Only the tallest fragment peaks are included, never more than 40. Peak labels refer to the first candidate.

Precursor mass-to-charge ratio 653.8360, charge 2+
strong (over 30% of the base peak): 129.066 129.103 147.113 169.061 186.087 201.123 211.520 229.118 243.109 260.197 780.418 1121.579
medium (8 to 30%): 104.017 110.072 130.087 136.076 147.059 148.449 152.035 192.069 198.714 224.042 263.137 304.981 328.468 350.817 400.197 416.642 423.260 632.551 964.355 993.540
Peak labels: 147.113 [y1+]; 260.197 [y2+]; 423.260 [y3+]; 780.418 [y6+]; 1121.579 [y10+]; 186.087 [b2+]; 243.109 [b3+]; 129.103 [y1-H2O+]; 130.087 [y1-NH3+]; 169.061 [b2-NH3+]; 129.066 [GA internal]; 201.123 [VE-CO internal]; 229.118 [VE internal]; 136.076 [imm(Y)]
Top candidate: GQGANVEDLYIK (99%)
Modifications: none
Elemental formula: C57H91N15O20
Error: +0.7 ppm
Intensity explained: 65%
Bonds covered: 6 of 11
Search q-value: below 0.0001
Order not shown by the fragments: G1-Q2, A4-V6, E7-L9

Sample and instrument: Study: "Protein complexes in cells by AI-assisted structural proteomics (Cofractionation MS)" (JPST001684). The sample derives from Bacillus subtilis subsp. subtilis str. 168. Digest: trypsin. Measurements were performed with Q Exactive as the instrument.